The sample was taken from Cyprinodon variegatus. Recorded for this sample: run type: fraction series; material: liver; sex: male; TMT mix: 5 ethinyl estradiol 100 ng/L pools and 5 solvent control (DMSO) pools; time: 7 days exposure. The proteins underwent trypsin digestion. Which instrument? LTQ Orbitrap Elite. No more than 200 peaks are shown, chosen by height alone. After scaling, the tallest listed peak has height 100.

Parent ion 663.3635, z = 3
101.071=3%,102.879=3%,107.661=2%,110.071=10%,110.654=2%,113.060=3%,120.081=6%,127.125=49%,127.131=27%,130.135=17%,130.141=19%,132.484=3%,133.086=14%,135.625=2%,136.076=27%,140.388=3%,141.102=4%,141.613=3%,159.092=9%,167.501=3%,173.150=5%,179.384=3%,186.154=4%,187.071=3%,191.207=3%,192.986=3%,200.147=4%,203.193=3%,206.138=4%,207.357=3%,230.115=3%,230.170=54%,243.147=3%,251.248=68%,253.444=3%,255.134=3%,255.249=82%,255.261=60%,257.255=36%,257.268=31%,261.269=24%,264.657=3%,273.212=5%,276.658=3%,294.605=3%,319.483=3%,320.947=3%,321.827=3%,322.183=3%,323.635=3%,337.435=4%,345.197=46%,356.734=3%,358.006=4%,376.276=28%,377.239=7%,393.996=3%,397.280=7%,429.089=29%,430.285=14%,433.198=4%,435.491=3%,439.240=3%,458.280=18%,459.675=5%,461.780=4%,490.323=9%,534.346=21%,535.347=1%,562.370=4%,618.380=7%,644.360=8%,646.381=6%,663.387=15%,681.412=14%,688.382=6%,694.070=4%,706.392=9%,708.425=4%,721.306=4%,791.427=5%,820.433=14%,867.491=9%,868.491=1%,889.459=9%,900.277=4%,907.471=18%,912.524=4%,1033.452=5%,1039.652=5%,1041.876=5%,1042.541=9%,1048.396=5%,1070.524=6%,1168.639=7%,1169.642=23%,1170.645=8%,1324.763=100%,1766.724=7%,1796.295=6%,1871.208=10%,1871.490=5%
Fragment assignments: 230.170 cleaved tag, 127.125 reporter ion, 376.276 y1, 127.131 reporter ion, 136.076 Imm-Y, 130.141 reporter ion, 907.471 b6, 130.135 reporter ion, 820.433 b5, 490.323 b2, 889.459 b6-H2O, 706.392 y4, 1042.541 a7, 618.380 b3, 1168.639 y8, 377.239 b1, 688.382 b4-NH3, 1070.524 b7, 120.081 Imm-F, 101.071 Imm-Q
Putative IDs:
  (tmt)-FLQSDSYVLNSEK(tmt): 90%
PTMs: a TMT 6/10/11-plex tag on the N-terminus and a TMT 6/10/11-plex tag on K13; Error: +0.9 ppm; Intensity explained: 28%; Backbone bonds with an ion: 8 of 12; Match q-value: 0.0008; Protein: Beta-carotene 15, 15-dioxygenase 2, like (A0A3Q2DVE1); Organism: Cyprinodon variegatus